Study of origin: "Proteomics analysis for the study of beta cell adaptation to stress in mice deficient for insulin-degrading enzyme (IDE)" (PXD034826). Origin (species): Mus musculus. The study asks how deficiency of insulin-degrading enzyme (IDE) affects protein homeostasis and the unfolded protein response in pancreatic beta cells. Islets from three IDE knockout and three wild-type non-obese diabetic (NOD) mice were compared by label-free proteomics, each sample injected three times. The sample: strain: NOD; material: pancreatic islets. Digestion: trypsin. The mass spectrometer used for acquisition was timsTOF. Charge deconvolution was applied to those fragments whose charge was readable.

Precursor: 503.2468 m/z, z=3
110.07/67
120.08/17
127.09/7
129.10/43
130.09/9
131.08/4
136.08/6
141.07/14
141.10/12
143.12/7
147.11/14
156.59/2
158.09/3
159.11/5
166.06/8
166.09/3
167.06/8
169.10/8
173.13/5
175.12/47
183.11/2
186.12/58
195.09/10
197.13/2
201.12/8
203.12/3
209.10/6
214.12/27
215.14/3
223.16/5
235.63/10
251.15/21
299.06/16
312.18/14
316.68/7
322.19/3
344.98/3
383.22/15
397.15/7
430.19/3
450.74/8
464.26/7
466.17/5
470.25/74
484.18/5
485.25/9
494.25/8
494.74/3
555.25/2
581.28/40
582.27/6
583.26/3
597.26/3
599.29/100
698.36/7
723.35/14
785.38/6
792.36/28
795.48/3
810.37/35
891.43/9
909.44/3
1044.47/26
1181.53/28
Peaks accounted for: Imm-H 110.07, y2^2+ 156.59, y1-NH3 158.09, y1 175.12, a2 186.12, HG internal 195.09, AH internal 209.10, b2 214.12, IH-CO internal 223.16, y4^2+ 235.63, IH internal 251.15, y2 312.18, y3 383.22, HGSD internal 397.15, b4 464.26, y4 470.25, y5-H2O 581.28, y5-NH3 582.27, y5 599.29, y6 698.36, b7 723.35, y7 785.38, b8-H2O 792.36, b8 810.37, b9-H2O 891.43, b9 909.44, y10 1044.47, y11 1181.53
Interpretation: NVIHGSDSVESAHR, probability 0.99
PTMs: none; Mass error: +0.7 ppm; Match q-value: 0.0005; Observed mass: 1506.719 Da